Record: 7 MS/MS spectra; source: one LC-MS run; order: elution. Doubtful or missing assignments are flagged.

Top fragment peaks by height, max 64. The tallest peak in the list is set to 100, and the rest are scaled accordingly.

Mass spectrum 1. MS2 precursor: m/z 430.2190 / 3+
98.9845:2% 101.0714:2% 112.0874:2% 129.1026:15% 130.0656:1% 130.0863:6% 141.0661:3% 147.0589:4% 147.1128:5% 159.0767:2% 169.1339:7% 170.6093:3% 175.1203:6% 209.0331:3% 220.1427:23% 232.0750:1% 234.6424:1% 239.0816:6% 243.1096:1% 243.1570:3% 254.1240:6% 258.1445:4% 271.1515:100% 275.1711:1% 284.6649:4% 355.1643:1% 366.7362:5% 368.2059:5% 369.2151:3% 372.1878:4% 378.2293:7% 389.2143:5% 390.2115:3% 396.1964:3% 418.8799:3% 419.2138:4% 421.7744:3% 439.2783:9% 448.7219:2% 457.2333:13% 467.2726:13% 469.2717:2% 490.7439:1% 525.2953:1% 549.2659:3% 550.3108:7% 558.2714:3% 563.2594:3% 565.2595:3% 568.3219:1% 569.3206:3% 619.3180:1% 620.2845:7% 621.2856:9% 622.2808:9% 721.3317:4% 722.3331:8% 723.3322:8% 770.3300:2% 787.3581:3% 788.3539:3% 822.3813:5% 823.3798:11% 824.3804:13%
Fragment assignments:
m/z 101.0714: imm Q
m/z 112.0874: imm R-NH3
m/z 129.1026: y1-H2O
m/z 130.0863: y1-NH3
m/z 141.0661: internal-TG-H2O
m/z 147.1128: y1
m/z 159.0767: internal-TG
m/z 232.0750: internal-GC(+71.04)
m/z 243.1096: internal-NQ
m/z 243.1570: a2
m/z 254.1240: b2-NH3
m/z 258.1445: y2-NH3
m/z 271.1515: b2
m/z 275.1711: y2
m/z 284.6649: b5²⁺
m/z 368.2059: b3
m/z 372.1878: y3-NH3
m/z 389.2143: y3
m/z 439.2783: a4
m/z 467.2726: b4
m/z 550.3108: b5-H2O
m/z 563.2594: y4
m/z 568.3219: b5
m/z 620.2845: y5
m/z 721.3317: y6
m/z 822.3813: y7
Possible identities:
- RNPVTTGC(+71.04)NQK: 75%

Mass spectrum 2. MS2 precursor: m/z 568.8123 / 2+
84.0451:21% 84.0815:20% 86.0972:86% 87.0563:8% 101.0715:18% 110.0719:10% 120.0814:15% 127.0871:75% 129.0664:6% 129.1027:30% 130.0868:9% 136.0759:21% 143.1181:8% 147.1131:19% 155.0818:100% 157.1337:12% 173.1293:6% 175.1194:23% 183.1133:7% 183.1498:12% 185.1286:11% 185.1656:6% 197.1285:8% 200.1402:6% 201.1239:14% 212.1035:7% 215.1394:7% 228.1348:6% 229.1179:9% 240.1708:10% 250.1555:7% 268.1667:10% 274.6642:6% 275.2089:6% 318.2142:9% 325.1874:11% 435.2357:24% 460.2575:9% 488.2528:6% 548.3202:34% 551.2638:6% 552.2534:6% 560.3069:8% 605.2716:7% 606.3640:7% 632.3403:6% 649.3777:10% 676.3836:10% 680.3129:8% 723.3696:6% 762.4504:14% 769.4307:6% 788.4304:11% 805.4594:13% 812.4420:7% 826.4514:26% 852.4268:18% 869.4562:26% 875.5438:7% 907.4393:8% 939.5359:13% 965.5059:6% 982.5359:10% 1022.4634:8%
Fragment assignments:
m/z 84.0815: imm K-NH3
m/z 86.0972: imm L/I
m/z 127.0871: a2
m/z 129.1027: y1-H2O
m/z 130.0868: y1-NH3
m/z 136.0759: imm Y
m/z 147.1131: y1
m/z 155.0818: b2
m/z 240.1708: a3
m/z 250.1555: b3-H2O
m/z 268.1667: b3
m/z 318.2142: y2
m/z 325.1874: b4
m/z 435.2357: y7²⁺
m/z 460.2575: a5
m/z 488.2528: b5
m/z 632.3403: y5-NH3
m/z 649.3777: y5
m/z 805.4594: y7-CH4SO
m/z 812.4420: y6
m/z 852.4268: y7-NH3
m/z 869.4562: y7
m/z 965.5059: y8-NH3
m/z 982.5359: y8
Possible identities:
- GPLGYAM(+15.99)IK(+43.01)K: 80%

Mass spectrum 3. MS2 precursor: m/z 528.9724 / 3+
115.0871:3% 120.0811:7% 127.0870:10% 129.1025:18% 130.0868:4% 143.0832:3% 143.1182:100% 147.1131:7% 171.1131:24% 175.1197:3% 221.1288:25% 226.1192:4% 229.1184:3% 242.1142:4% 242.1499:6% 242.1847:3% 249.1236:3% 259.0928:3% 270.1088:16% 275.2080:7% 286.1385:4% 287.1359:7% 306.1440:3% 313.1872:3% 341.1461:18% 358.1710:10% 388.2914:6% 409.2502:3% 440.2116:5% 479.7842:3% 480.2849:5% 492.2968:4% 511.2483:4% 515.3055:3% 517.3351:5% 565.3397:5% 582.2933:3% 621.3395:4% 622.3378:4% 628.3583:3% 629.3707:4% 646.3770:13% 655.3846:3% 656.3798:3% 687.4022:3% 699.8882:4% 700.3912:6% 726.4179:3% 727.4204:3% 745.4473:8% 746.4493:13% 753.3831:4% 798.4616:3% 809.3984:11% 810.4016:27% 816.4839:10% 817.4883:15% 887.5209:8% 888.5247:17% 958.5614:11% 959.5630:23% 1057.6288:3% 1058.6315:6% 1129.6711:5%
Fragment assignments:
m/z 115.0871: internal-AA-CO
m/z 129.1025: y1-H2O
m/z 130.0868: y1-NH3
m/z 143.0832: internal-AA
m/z 143.1182: a2
m/z 147.1131: y1
m/z 171.1131: b2
m/z 229.1184: internal-ID
m/z 242.1499: internal-AVA
m/z 242.1847: internal-LK
m/z 259.0928: internal-EE
m/z 275.2080: y2
m/z 286.1385: b3
m/z 287.1359: internal-DK(+43.01)
m/z 313.1872: internal-AVAA
m/z 358.1710: internal-DK(+43.01)A
m/z 388.2914: y3
m/z 440.2116: b4-NH3
m/z 479.7842: y9²⁺
m/z 511.2483: b5-NH3
m/z 517.3351: y4
m/z 646.3770: y5
m/z 745.4473: y6
m/z 816.4839: y7
m/z 887.5209: y8
m/z 958.5614: y9
m/z 1057.6288: y10
Possible identities:
- GIDK(+43.01)AVAAAVEELKK: 90%

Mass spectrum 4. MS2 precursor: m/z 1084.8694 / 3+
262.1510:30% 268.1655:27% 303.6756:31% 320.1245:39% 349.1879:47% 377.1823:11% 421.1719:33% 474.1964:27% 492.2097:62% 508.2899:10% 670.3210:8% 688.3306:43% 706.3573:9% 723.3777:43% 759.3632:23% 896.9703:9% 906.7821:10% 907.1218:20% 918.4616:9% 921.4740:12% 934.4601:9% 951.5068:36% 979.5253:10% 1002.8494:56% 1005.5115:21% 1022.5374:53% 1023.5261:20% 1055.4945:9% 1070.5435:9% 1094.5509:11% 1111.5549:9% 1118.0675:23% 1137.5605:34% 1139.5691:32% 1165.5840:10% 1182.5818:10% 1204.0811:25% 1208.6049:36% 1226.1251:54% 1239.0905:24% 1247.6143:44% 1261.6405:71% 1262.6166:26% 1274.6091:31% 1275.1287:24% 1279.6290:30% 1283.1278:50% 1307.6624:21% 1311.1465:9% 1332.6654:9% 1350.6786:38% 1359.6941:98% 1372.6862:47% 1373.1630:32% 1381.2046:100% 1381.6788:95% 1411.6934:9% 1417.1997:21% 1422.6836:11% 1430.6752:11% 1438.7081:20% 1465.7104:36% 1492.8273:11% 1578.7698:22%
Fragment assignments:
m/z 262.1510: y2
m/z 268.1655: internal-PVA
m/z 320.1245: internal-GFD
m/z 349.1879: a4
m/z 377.1823: b4
m/z 421.1719: internal-TGFD
m/z 474.1964: b5-H2O
m/z 492.2097: b5
m/z 508.2899: y4
m/z 670.3210: b7-H2O
m/z 688.3306: b7
m/z 706.3573: y6-NH3
m/z 723.3777: y6
m/z 759.3632: b8
m/z 918.4616: y17²⁺
m/z 951.5068: y8
m/z 1005.5115: y9-NH3
m/z 1022.5374: y9
m/z 1137.5605: y10
m/z 1208.6049: y11
m/z 1239.0905: y25-NH3²⁺
m/z 1247.6143: y25²⁺
m/z 1261.6405: y12-H2O
m/z 1262.6166: y12-NH3
m/z 1274.6091: y26-NH3²⁺
m/z 1279.6290: y12
m/z 1283.1278: y26²⁺
m/z 1332.6654: y27²⁺
m/z 1350.6786: y13
m/z 1372.6862: y28-NH3²⁺
m/z 1373.1630: b29²⁺
m/z 1381.2046: y28²⁺
m/z 1438.7081: y29²⁺
Possible identities:
- ATGFDPVAAEGGSASVDKIEAAADAGK(+43.01)SQFVSR: 40%

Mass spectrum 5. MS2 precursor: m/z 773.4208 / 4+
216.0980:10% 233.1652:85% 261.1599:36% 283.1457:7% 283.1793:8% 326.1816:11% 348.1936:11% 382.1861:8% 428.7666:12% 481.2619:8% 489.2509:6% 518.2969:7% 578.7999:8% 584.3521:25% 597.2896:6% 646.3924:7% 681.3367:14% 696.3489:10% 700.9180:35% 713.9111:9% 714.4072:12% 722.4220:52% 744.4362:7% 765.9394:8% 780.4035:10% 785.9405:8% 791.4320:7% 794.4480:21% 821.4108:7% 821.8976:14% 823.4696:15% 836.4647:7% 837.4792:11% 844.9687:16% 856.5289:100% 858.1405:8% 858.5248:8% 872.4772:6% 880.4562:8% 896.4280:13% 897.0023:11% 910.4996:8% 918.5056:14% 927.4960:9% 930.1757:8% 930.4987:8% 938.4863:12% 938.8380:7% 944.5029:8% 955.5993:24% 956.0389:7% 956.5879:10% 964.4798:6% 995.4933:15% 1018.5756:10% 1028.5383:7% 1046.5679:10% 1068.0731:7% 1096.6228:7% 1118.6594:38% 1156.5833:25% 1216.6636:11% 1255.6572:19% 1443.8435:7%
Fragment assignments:
m/z 216.0980: internal-SQ
m/z 233.1652: a2
m/z 261.1599: b2
m/z 326.1816: internal-PGK(+43.01)
m/z 348.1936: b3
m/z 382.1861: internal-PFH
m/z 428.7666: y7²⁺
m/z 489.2509: internal-PGK(+43.01)Y
m/z 518.2969: y4
m/z 578.7999: b10²⁺
m/z 646.3924: y5
m/z 681.3367: internal-PFHVAE
m/z 713.9111: y12-NH3²⁺
m/z 714.4072: y12-NH3²⁺ isotope
m/z 722.4220: y12²⁺
m/z 765.9394: y13²⁺
m/z 785.9405: y14-NH3²⁺
m/z 794.4480: y14²⁺
m/z 836.4647: y15-NH3²⁺
m/z 844.9687: y15²⁺
m/z 856.5289: y7
m/z 872.4772: y23³⁺
m/z 918.5056: y16²⁺
m/z 938.4863: b8-H2O
m/z 955.5993: y8
m/z 1068.0731: y19²⁺
m/z 1118.6594: y9
m/z 1156.5833: b10
m/z 1255.6572: b11
m/z 1443.8435: y12
Possible identities:
- FLSQPFHVAEVFTGSPGK(+43.01)YVPLKETIR: 85%

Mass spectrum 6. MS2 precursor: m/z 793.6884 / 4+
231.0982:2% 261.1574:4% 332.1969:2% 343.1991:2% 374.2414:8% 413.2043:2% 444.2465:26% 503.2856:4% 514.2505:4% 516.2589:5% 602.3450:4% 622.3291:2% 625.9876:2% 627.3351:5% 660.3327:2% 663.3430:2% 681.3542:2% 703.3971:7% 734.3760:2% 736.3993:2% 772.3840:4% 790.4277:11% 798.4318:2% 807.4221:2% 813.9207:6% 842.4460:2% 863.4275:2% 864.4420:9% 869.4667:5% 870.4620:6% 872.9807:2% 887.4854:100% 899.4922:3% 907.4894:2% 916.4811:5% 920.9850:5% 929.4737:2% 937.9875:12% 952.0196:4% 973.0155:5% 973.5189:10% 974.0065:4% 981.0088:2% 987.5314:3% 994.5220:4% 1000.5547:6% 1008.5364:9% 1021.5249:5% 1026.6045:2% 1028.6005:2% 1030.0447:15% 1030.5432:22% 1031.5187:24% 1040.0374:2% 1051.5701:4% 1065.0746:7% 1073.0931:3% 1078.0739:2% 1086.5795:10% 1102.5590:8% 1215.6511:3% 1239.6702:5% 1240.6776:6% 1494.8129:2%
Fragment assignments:
m/z 261.1574: y3
m/z 332.1969: b3
m/z 343.1991: y7-H2O²⁺
m/z 374.2414: y4
m/z 444.2465: y9²⁺
m/z 503.2856: y5
m/z 514.2505: internal-PSTVE
m/z 602.3450: y6
m/z 627.3351: internal-PSTVEL
m/z 660.3327: b7-H2O
m/z 703.3971: y7
m/z 790.4277: y8
m/z 869.4667: y9-H2O
m/z 870.4620: y9-NH3
m/z 887.4854: y9
m/z 973.0155: b19²⁺
m/z 973.5189: b19²⁺ isotope
m/z 1000.5547: y10
m/z 1021.5249: b20-NH3²⁺
m/z 1030.0447: b20²⁺
m/z 1030.5432: b20²⁺ isotope
m/z 1078.0739: b21-NH3²⁺
m/z 1086.5795: b21²⁺
Possible identities:
- IAFTGSTPVGKHILRAAADNLIPSTVELGGK + a potassium ion in place of a proton (+37.956 Da) (site open): 40%

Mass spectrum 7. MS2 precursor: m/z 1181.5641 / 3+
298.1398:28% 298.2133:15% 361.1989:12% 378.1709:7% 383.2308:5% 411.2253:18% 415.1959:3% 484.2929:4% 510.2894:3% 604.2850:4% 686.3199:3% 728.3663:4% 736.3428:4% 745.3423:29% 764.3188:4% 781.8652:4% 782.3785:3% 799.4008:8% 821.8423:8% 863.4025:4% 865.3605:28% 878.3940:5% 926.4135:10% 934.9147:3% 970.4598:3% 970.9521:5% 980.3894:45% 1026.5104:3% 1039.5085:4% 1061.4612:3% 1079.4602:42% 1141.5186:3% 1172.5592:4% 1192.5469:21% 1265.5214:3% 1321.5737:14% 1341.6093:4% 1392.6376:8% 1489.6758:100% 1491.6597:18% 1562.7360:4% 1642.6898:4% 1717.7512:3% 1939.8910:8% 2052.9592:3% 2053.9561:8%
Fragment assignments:
m/z 298.2133: b3
m/z 361.1989: y2
m/z 484.2929: b4
m/z 728.3663: b6
m/z 736.3428: y12-H2O²⁺
m/z 781.8652: b14²⁺
m/z 799.4008: b7
m/z 863.4025: b15²⁺
m/z 970.4598: b17²⁺
m/z 1172.5592: b11
m/z 1392.6376: y11
m/z 1562.7360: b14
m/z 1939.8910: b17
m/z 2052.9592: b18
m/z 2053.9561: b18 isotope
Possible identities:
- AIIWDEASQGTKFDYVDIPAELAETC(+57.02)KEWR picked at isotope +1: 90%

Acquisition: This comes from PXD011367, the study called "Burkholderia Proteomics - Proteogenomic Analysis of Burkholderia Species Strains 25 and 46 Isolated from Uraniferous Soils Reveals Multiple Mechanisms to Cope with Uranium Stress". The sample under study is from Burkholderia sp. H5.7(2011). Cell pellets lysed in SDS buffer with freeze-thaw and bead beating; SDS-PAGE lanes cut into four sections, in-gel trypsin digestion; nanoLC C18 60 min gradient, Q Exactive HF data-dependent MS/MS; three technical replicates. Recorded for this sample: strain: SRS-46; genome: SAMN08567954; material: cells; treatment: untreated (no uranium); dose: 0 µM uranium; time: 1 day; medium: 4 M medium with 0.04% yeast extract. Cleavage enzyme: trypsin.